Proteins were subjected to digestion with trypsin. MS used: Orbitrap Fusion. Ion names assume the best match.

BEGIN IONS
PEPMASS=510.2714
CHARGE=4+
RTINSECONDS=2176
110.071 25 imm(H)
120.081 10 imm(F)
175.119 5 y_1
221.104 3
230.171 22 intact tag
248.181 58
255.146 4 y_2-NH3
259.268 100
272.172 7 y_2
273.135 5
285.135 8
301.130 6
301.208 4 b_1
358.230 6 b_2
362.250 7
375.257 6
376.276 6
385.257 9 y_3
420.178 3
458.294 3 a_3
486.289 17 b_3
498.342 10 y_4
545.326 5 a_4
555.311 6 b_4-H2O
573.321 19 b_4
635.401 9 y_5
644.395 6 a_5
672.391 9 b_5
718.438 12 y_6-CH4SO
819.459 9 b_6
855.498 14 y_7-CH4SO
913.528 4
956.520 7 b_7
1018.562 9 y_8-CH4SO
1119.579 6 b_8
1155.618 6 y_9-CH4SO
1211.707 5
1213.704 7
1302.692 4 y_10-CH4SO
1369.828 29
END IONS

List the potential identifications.
[+229.1629]-AGQSVFHYHM[+15.9949]HIIPR
Conf.: 99%